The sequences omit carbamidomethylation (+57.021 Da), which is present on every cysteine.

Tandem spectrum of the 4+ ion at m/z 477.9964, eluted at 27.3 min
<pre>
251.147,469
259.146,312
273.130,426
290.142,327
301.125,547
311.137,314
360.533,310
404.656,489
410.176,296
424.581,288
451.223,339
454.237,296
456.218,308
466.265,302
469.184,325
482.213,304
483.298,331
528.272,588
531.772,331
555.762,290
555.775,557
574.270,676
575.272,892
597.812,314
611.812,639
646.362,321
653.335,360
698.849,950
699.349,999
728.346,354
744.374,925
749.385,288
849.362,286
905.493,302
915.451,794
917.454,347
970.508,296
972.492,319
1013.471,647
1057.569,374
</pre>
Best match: IHYVNIRPGDGLFHDR, 90%
Mods: none; Molecular formula: C86H129N27O23; Theoretical neutral mass: 1907.9755 Da; Bond coverage: 7 of 15; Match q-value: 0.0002; Precursor neutral mass: 1907.956 Da; Order not shown by the fragments: I1-H2, Y3-V4, N5-R7, P8-D10, F13-H14, D15-R16
Peaks accounted for:
699.349	y12 2+ 13C
698.849	y12 2+
744.374	y6
574.270	y4
1013.471	y9
611.812	b11 2+
251.147	b2
483.298	internal-VNIR
290.142	y2
410.176	y3-NH3

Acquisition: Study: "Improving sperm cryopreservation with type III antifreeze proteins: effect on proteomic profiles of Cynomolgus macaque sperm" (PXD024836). Sample conditions: organism: Macaca fascicularis; material: sperm. Enzyme used for proteolysis: trypsin. Spectra from timsTOF Pro.